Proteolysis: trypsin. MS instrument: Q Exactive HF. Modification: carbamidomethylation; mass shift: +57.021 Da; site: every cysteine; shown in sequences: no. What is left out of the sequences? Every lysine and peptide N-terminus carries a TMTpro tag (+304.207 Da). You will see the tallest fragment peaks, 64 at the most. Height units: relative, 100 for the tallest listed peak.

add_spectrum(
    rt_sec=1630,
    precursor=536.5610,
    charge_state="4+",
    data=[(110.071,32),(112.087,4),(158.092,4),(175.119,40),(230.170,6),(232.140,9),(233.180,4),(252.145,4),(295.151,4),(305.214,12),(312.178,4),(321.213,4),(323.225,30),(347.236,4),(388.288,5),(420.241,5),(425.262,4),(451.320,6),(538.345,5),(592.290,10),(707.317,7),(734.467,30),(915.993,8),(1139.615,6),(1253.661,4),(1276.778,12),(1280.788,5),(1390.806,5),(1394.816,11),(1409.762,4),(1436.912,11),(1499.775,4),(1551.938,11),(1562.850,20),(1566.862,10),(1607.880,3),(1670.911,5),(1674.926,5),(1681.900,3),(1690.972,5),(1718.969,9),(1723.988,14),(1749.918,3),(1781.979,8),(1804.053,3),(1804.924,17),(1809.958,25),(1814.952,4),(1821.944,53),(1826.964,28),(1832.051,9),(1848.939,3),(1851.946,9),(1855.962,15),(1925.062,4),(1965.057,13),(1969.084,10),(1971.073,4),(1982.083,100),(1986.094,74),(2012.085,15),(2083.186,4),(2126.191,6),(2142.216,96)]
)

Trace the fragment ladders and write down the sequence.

Precursor m/z 536.5610 at 4+ works out to 2142.215 Da neutral mass.

Starting from water plus a proton (19.018), the y series reads from the C-terminus:
y1 175.119: +156.101 = R
y2 312.178: +137.059 = H
y3 425.262: +113.084 = L/I
y4 538.345: +113.083 = L/I
y6 734.467: +196.122 = tentatively P + V, order unknown
y 1436.912: +702.445 = residues not identified by this step
y 1551.938: +115.026 = D
y 1723.988: +172.050 = tentatively D + G, order unknown
From the final y ion to the whole peptide (MH+): 419.23 = D with the terminal +304.21

Start at 1.007 (a proton) and follow the b series from the N-terminus:
b1 420.241: +419.234 = D with the terminal +304.21
b3 592.290: +172.049 = tentatively D + G, order unknown
b4 707.317: +115.027 = D
b5 1139.615: +432.298 = K(+304.21)
b6 1253.661: +114.046 = N
b7 1409.762: +156.101 = R
b 1718.969: +309.207 = residues not identified by this step
b 1832.051: +113.082 = L/I
The last b ion falls 293.16 short of MH+ minus water, which corresponds to tentatively H + R, order unknown

Putting the steps together: D(172.049 Da)DKNR(196.122 Da)LLHR. This is not a full sequence. Each L may be isoleucine.

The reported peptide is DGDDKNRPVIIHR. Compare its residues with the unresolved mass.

GD weighs 172.048, for the gap of 172.049.
PV weighs 196.121, for the gap of 196.122.
The whole peptide comes to 2142.215 Da, against 2142.215 measured.

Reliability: 99%
Matched peaks: [(110.071, "H immonium"), (112.087, "R-17 immonium"), (158.092, "y1-17"), (175.119, "y1"), (295.151, "y2-17"), (305.214, "tag ion"), (312.178, "y2"), (420.241, "b1"), (425.262, "y3"), (538.345, "y4"), (592.290, "b3"), (707.317, "b4"), (734.467, "y6"), (1139.615, "b5"), (1253.661, "b6"), (1409.762, "b7"), (1436.912, "y9"), (1551.938, "y10"), (1690.972, "a10"), (1718.969, "b10"), (1723.988, "y12"), (1804.053, "a11"), (1832.051, "b11")]